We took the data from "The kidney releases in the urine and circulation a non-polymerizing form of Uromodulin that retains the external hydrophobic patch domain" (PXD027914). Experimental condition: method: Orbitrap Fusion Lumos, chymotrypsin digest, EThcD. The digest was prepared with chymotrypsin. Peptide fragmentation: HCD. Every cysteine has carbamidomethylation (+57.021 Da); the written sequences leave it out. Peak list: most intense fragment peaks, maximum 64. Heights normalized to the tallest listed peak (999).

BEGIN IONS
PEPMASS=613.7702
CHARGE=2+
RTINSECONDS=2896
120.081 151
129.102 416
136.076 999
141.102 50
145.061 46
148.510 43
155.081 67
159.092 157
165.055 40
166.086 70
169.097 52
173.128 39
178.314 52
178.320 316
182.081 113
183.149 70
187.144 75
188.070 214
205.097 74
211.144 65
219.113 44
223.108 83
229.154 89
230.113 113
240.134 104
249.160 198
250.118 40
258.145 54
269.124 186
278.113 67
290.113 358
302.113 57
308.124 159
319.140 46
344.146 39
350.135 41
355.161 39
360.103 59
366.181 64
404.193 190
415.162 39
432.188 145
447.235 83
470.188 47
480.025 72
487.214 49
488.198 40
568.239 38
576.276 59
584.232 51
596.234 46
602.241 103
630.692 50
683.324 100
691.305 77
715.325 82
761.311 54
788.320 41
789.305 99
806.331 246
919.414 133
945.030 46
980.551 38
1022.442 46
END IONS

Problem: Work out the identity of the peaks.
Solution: y1 +W 205.097; y2 +N 319.140; y3 +K 447.235; y4 +E 576.276; y5 +D 691.305; y6 +D 806.331; y7 +L 919.414; b2 +GS 145.061; b3 +Y 308.124; b9 1022.442; y2-NH3 302.113; y6-H2O 788.320; y6-NH3 789.305; b3-H2O 290.113; internal-LDD 344.146; internal-DDE 360.103; internal-DEKN 487.214; internal-DDEK 488.198; Y immonium 136.076; W immonium 159.092

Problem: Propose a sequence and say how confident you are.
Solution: GSYLDDEKNW
Confidence: confident, 99%